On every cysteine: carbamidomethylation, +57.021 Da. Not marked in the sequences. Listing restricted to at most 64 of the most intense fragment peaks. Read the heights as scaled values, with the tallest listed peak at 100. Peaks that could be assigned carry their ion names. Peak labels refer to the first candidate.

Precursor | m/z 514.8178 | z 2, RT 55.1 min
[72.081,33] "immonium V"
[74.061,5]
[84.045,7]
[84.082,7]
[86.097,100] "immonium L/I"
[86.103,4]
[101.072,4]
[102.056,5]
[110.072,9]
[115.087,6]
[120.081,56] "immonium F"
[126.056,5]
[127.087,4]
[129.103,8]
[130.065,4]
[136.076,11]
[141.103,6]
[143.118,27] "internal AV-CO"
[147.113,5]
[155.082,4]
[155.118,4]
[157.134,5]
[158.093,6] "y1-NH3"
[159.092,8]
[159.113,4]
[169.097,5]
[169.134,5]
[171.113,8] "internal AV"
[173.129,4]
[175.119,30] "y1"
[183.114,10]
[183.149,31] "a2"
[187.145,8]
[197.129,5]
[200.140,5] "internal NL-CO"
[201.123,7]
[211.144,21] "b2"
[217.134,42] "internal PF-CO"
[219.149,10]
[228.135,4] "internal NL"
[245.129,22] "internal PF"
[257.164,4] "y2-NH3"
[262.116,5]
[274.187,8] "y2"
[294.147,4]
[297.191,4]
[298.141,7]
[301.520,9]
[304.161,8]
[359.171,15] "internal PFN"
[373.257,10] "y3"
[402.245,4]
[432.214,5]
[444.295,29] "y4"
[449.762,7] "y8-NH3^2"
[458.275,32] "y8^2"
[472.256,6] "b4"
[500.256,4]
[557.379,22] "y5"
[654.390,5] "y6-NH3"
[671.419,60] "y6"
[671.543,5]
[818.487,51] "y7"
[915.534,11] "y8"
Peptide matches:
1. LPFNLAVVR | 0.99
Theoretical neutral mass: 1027.6179 Da
Error: +3.1 ppm
Explained intensity: 74%
Bond coverage: 8 of 8
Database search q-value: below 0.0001
Neutral mass: 1027.621 Da
Order not shown by the fragments: none

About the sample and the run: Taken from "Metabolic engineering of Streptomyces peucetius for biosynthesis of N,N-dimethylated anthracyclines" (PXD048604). Taxonomy: Streptomyces peucetius subsp. caesius. Proteolytic enzyme: trypsin. Fragment spectra were generated by HCD and measured on Q Exactive HF.